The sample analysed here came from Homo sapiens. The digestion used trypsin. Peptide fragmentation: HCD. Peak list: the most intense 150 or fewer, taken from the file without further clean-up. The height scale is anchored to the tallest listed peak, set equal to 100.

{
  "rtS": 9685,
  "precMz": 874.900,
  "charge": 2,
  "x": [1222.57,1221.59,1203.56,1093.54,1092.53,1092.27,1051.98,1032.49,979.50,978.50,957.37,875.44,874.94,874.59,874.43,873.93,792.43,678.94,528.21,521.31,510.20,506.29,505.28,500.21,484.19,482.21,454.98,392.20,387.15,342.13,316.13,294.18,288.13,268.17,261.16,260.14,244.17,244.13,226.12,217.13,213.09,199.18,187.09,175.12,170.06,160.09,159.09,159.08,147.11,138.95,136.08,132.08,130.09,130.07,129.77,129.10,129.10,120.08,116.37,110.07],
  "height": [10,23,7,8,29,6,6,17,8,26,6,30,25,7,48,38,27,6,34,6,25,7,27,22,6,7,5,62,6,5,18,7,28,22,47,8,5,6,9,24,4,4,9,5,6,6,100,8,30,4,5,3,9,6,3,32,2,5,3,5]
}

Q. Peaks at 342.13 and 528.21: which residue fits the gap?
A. The residue mass of tryptophan (W) is 186.08, which matches the gap of 186.08.

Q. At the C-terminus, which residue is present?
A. It is lysine (K).

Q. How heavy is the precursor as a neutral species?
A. 1747.785 Da, which is the difference m/z − 1.00728 multiplied by 2.

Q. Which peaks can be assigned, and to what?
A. y1 147.11, y2 261.16, y3 392.20, y4 505.28, y7 792.43, y9 978.50, y10 1092.53, y11 1221.59, b3 342.13, b4 528.21, b8 957.37, y1-H2O 129.10, y1-NH3 130.09, y2-NH3 244.13, y11-H2O 1203.56, b4-H2O 510.20, a2 213.09, a4 500.21, internal TW-CO 260.14, internal TW 288.13, internal WE 316.13, immonium W 159.09, immonium W isotope 160.09, y4 isotope 506.29, y9 isotope 979.50, y10 isotope 1093.54

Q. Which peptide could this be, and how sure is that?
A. {"(-17.03)-QETWENGESSLIMNK": 0.99}